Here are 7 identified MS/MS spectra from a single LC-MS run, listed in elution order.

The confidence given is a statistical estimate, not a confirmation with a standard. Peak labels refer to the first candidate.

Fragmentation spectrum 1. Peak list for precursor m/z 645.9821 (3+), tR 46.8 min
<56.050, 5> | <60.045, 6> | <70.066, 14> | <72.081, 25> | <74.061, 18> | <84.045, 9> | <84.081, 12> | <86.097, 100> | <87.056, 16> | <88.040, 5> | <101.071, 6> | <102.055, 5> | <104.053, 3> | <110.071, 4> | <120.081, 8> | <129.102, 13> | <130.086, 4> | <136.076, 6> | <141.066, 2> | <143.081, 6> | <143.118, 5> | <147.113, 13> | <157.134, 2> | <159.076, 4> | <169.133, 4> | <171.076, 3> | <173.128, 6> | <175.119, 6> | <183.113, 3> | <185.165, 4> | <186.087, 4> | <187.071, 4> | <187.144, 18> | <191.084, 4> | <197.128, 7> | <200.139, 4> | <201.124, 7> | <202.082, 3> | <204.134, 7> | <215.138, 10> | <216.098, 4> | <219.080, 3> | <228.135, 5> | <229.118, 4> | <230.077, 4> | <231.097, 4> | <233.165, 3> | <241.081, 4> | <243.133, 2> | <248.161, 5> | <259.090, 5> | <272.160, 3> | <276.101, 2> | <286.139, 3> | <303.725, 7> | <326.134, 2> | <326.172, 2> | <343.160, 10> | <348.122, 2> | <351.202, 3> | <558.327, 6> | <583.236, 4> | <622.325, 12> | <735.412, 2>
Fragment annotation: 60.045 is imm(S) | 72.081 is imm(V) | 74.061 is y1²⁺ | 84.045 is imm(E-H2O) | 84.081 is imm(K-NH3) | 86.097 is imm(L/I) | 87.056 is imm(N) | 88.040 is imm(D) | 102.055 is a1 | 104.053 is imm(M) | 129.102 is y1-H2O | 130.086 is y1-NH3 | 147.113 is y1 | 173.128 is internal VT-CO | 183.113 is internal VT-H2O | 186.087 is internal AN | 191.084 is internal AM(+15.99)-CO | 200.139 is internal LN-CO | 201.124 is internal VT | 202.082 is internal SN | 215.138 is internal EL-CO | 216.098 is internal NT | 219.080 is internal AM(+15.99) | 228.135 is internal LN | 229.118 is internal DL | 230.077 is internal ND | 231.097 is a2 | 241.081 is b2-H2O | 243.133 is internal EL | 248.161 is y2 | 259.090 is b2 | 276.101 is internal GAM(+15.99) | 343.160 is internal LND | 558.327 is y6-CH4SO | 583.236 is b5-H2O | 622.325 is y6 | 735.412 is y7
Peptide candidates:
  EELNDLANTSNLGAM(+15.99)VTK | 90%
PTMs: oxidation on M15 | Bond coverage: 5 of 17

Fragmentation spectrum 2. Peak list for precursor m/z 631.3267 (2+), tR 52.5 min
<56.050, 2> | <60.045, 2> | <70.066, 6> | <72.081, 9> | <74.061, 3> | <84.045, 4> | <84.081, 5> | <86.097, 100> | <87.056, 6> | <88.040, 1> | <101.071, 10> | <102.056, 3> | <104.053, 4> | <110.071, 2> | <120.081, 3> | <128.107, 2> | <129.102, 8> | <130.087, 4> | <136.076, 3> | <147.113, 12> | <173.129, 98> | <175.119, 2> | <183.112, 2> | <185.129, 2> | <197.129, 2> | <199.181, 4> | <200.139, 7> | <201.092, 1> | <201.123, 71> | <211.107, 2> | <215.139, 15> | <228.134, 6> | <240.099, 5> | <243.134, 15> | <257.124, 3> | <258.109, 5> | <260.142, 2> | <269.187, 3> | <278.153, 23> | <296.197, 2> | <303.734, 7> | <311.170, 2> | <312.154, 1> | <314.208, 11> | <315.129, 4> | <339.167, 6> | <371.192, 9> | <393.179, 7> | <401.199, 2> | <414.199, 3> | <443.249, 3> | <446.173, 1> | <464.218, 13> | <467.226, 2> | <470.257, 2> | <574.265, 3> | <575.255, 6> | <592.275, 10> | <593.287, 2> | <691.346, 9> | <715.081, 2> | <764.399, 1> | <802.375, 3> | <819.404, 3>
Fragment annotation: 60.045 is a1 | 72.081 is imm(V) | 84.045 is imm(E-H2O) | 84.081 is imm(K-NH3) | 86.097 is imm(L/I) | 88.040 is imm(D) | 101.071 is imm(Q) | 102.056 is imm(E) | 104.053 is imm(M) | 129.102 is y1-H2O | 130.087 is y1-NH3 | 147.113 is y1 | 173.129 is a2 | 183.112 is b2-H2O | 200.139 is internal QV-CO | 201.123 is b2 | 215.139 is internal LE-CO | 228.134 is internal QV | 240.099 is internal EQ-H2O | 243.134 is internal LE | 258.109 is internal EQ | 260.142 is y2-H2O | 278.153 is y2 | 296.197 is b3-H2O | 314.208 is b3 | 315.129 is internal QAD | 371.192 is internal LEQ | 393.179 is y3 | 401.199 is y7-H2O²⁺ | 414.199 is internal VQAD | 443.249 is b4 | 446.173 is internal QADM | 464.218 is y4 | 574.265 is y5-H2O | 575.255 is y5-NH3 | 592.275 is y5 | 691.346 is y6 | 802.375 is y7-NH3 | 819.404 is y7
Peptide candidates:
  SLLEQVQADMK | 99%
PTMs: none | Bond coverage: 9 of 10

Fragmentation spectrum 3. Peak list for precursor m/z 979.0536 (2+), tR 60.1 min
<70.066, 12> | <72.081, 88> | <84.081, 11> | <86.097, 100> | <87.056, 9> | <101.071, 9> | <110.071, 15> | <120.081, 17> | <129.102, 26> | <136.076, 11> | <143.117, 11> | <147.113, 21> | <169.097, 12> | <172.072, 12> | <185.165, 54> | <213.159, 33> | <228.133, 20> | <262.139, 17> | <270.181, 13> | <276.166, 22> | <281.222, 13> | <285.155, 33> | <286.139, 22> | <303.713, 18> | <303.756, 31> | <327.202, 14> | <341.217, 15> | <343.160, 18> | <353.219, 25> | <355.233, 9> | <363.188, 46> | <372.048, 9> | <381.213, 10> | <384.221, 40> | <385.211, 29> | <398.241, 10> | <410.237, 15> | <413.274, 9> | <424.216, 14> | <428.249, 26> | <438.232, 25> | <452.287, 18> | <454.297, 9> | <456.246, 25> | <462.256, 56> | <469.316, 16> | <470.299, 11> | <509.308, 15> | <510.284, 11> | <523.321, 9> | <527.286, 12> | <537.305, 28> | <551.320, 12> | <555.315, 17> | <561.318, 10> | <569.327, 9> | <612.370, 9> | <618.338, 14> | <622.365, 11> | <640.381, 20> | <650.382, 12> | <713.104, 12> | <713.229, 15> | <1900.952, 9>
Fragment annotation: 72.081 is imm(V) | 84.081 is imm(K-NH3) | 86.097 is imm(L/I) | 87.056 is imm(N) | 129.102 is y1-H2O | 147.113 is y1 | 172.072 is internal NG | 185.165 is a2 | 213.159 is b2 | 228.133 is internal LN | 262.139 is y2 | 285.155 is internal LNG | 327.202 is b3 | 341.217 is internal GLGI | 355.233 is internal LGIA | 363.188 is y3 | 384.221 is b4 | 398.241 is internal LNGL | 462.256 is y4 | 537.305 is b6-NH3 | 561.318 is y5 | 618.338 is y6 | 650.382 is b7-NH3
Peptide candidates:
  VLNGLGIAIVSTSNGVVTDK | 90%
PTMs: none | Bond coverage: 9 of 19 | Protein match: Small ribosomal subunit protein uS8 (rpsH, A0A3F3HFK0) | Residues: 97-116

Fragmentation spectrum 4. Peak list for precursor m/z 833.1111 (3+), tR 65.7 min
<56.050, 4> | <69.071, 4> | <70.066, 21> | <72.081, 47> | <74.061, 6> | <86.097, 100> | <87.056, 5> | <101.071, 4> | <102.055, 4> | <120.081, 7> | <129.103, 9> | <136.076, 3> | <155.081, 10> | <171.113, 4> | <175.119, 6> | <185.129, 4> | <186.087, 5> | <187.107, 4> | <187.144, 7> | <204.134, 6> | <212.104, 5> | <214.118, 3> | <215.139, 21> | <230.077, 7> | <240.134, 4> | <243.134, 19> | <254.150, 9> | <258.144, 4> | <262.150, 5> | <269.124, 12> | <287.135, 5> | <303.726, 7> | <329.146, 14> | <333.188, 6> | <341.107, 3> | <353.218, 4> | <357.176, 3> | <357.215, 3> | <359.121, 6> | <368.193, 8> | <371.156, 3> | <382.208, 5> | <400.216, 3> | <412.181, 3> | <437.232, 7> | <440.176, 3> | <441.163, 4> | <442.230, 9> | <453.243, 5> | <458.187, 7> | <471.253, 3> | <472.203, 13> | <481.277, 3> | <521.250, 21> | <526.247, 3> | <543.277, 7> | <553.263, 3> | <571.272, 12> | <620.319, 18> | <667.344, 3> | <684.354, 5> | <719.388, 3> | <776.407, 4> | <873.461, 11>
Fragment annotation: 70.066 is imm(P) | 72.081 is imm(V) | 74.061 is imm(T) | 86.097 is imm(L/I) | 87.056 is imm(N) | 102.055 is imm(E) | 155.081 is internal PG | 175.119 is y1 | 185.129 is internal IA | 186.087 is internal AN | 187.107 is internal SV | 212.104 is internal NP | 214.118 is internal VGG | 215.139 is a2 | 230.077 is internal ND | 240.134 is internal ASV-H2O | 243.134 is b2 | 254.150 is internal PGV | 258.144 is internal ASV | 262.150 is y2 | 269.124 is internal NPG | 287.135 is internal GGAT | 329.146 is internal NDV | 333.188 is y3 | 341.107 is internal END-H2O | 353.218 is internal PGVV | 357.176 is b3 | 357.215 is internal ASVV | 359.121 is internal END | 368.193 is internal NPGV | 400.216 is internal TIAN | 437.232 is y9²⁺ | 442.230 is internal NDVI | 458.187 is internal ENDV | 472.203 is b4 | 521.250 is y5 | 543.277 is a5 | 553.263 is b5-H2O | 571.272 is b5 | 620.319 is y6 | 684.354 is b6 | 719.388 is y7 | 776.407 is y8 | 873.461 is y9
Peptide candidates:
  IENDVIASVVGGATIANPGVVGMASR | 99%
PTMs: none | Bond coverage: 13 of 25

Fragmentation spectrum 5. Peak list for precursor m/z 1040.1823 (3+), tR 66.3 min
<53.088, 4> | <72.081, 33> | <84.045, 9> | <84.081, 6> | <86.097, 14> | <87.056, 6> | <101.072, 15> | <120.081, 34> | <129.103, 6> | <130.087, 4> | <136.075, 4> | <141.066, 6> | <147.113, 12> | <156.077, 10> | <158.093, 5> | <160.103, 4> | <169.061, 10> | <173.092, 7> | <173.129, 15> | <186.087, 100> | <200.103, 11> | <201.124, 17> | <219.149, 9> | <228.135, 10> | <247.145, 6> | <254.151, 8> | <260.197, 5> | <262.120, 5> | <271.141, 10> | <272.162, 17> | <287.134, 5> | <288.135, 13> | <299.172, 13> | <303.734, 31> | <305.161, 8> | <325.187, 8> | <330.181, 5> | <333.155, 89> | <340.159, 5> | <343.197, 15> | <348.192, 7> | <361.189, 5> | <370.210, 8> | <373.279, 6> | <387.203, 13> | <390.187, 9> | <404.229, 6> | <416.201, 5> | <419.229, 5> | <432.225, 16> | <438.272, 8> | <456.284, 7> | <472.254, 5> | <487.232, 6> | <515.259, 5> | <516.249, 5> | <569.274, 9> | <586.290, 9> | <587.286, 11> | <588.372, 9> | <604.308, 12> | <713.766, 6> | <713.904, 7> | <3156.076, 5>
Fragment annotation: 72.081 is imm(V) | 84.045 is imm(E-H2O) | 84.081 is imm(K-NH3) | 86.097 is imm(L/I) | 87.056 is imm(N) | 101.072 is imm(Q) | 120.081 is imm(F) | 129.103 is y1-H2O | 130.087 is y1-NH3 | 147.113 is y1 | 158.093 is a2 | 169.061 is b2-NH3 | 173.092 is internal TA | 173.129 is internal VT-CO | 186.087 is b2 | 200.103 is internal QA | 201.124 is internal VT | 219.149 is internal FV-CO | 228.135 is internal VQ | 247.145 is internal FV | 254.151 is internal VTA-H2O | 260.197 is y2 | 262.120 is internal NF | 271.141 is internal QAA | 272.162 is internal VTA | 287.134 is internal AQS | 299.172 is internal AVQ | 305.161 is a3 | 330.181 is internal FVT-H2O | 333.155 is b3 | 348.192 is internal FVT | 361.189 is internal NFV | 370.210 is internal AVQA | 373.279 is y3 | 404.229 is a4 | 419.229 is internal FVTA | 432.225 is b4 | 515.259 is b5-H2O | 516.249 is b5-NH3 | 587.286 is b6-NH3 | 588.372 is y5 | 604.308 is b6
Peptide candidates:
  ANFVTAVQAAQSADEMNQALADFHTNLIK | 90%
PTMs: none | Bond coverage: 8 of 28 | Protein match: Cell surface protein (FTRO_0010630, A0A3F3H751) | Residues: 81-109

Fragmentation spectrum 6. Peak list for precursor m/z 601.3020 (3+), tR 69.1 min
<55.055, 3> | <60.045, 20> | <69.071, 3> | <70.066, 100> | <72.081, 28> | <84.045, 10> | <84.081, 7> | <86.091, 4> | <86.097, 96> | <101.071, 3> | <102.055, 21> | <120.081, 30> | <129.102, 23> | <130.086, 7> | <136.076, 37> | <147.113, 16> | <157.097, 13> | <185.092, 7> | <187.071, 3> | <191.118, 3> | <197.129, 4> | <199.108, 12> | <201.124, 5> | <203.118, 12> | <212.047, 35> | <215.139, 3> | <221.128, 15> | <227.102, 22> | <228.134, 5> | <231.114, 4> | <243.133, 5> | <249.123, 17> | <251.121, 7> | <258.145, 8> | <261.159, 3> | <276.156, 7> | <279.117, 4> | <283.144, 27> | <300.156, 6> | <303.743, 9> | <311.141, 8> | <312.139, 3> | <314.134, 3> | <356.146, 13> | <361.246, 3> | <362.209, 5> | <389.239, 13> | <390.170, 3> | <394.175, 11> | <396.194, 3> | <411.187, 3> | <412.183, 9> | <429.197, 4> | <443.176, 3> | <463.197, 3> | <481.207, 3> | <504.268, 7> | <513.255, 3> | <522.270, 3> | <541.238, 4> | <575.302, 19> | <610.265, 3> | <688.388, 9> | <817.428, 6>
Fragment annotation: 60.045 is imm(S) | 70.066 is imm(P) | 84.045 is imm(E-H2O) | 84.081 is imm(K-NH3) | 86.097 is imm(L/I) | 102.055 is imm(E) | 120.081 is imm(F) | 129.102 is y1-H2O | 130.086 is y1-NH3 | 136.076 is imm(Y) | 147.113 is y1 | 157.097 is internal SP-CO | 185.092 is internal SP | 187.071 is internal AD | 199.108 is internal PE-CO | 201.124 is internal LS | 215.139 is internal EI-CO | 221.128 is internal FT-CO | 227.102 is internal PE | 231.114 is internal FT-H2O | 243.133 is internal EI | 249.123 is internal FT | 258.145 is y2-H2O | 261.159 is internal FL | 276.156 is y2 | 283.144 is a2 | 300.156 is internal IAD | 311.141 is b2 | 314.134 is internal SPE | 356.146 is internal PEE | 362.209 is internal TFL | 389.239 is y3 | 394.175 is b3-H2O | 396.194 is internal FTF | 412.183 is b3 | 429.197 is internal EIAD | 443.176 is internal SPEE | 504.268 is y4 | 513.255 is y9-H2O²⁺ | 522.270 is y9²⁺ | 541.238 is b4-H2O | 575.302 is y5 | 688.388 is y6 | 817.428 is y7
Peptide candidates:
  YFTFLSPEEIADLEK | 99%
PTMs: none | Bond coverage: 10 of 14 | Protein match: Tyrosine--tRNA ligase (tyrS, A0A3F3HG44) | Residues: 265-279

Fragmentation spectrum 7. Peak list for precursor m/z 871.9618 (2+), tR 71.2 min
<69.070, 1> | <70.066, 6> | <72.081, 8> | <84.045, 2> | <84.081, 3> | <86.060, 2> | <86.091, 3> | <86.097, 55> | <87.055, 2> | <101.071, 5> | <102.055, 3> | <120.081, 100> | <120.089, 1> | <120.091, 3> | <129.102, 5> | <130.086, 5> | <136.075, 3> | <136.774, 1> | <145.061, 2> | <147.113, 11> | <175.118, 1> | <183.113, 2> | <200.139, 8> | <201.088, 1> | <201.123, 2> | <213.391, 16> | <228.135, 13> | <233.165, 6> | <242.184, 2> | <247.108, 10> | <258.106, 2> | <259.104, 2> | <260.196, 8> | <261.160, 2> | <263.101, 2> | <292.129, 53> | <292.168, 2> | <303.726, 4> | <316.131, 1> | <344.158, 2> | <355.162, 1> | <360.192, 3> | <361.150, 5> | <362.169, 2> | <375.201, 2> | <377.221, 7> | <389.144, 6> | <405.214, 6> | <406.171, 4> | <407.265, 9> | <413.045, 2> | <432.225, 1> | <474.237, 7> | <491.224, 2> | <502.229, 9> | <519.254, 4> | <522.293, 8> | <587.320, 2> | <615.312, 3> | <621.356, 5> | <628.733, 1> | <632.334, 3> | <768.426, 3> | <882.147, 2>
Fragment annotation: 72.081 is imm(V) | 84.045 is imm(Q-NH3) | 84.081 is imm(K-NH3) | 86.097 is imm(L/I) | 87.055 is imm(N) | 101.071 is imm(Q) | 120.081 is imm(F) | 129.102 is y1-H2O | 130.086 is y1-NH3 | 145.061 is b2 | 147.113 is y1 | 200.139 is internal IN-CO | 228.135 is internal IN | 233.165 is internal FI-CO | 242.184 is y2-H2O | 260.196 is y2 | 261.160 is internal FI | 263.101 is internal DF | 292.129 is b3 | 344.158 is internal NTQ | 362.169 is internal FVD | 375.201 is internal FIN | 377.221 is a4 | 405.214 is b4 | 407.265 is y3 | 432.225 is internal GFIN | 491.224 is internal NTQF | 502.229 is b5-NH3 | 519.254 is b5 | 522.293 is y4 | 615.312 is b6-NH3 | 621.356 is y5 | 632.334 is b6 | 768.426 is y6
Peptide candidates:
  SGFININTQFVDFLK | 99%
PTMs: none | Bond coverage: 11 of 14

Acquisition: The sample material stems from Fructobacillus tropaeoli. Conditions of this sample: strain: CRL 2034; material: cell-free extract; medium: MRSf; time: 24 h growth; extract: size-exclusion chromatography selenium peak fraction, trypsin digest. Peptides were generated by digestion with trypsin. Recorded with HCD fragmentation (instrument: Q Exactive HF).